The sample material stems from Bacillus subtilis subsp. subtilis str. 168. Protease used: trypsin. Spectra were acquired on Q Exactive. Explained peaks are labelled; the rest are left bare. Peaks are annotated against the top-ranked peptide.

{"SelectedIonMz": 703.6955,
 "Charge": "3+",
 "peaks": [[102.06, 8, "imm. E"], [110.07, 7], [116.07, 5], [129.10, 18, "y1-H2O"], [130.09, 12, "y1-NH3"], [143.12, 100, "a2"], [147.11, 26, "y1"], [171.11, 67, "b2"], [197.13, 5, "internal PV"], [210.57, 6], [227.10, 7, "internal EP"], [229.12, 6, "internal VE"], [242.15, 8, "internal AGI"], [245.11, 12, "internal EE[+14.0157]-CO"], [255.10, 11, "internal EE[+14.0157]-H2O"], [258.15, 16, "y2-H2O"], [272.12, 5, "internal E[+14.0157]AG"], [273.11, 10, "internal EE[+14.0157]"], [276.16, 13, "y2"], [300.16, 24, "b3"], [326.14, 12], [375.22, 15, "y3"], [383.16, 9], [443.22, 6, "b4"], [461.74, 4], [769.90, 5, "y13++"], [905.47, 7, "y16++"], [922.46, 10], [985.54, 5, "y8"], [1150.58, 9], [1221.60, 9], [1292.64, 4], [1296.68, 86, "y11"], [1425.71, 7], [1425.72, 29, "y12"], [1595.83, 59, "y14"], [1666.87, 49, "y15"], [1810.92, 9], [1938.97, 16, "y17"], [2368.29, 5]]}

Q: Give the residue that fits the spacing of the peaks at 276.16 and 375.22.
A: Measured gap 99.06 versus residue mass 99.07: a match to valine (V).

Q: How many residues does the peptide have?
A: Peptide length = 19 residues.

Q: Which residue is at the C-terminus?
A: The residue is lysine (K).

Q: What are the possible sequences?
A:
#1 AVEE[+14.0157]AGIEPVDRPEIDVEK (0.90)

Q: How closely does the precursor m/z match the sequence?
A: The theoretical value, m/z 703.6952, yields a relative error of +0.4 ppm.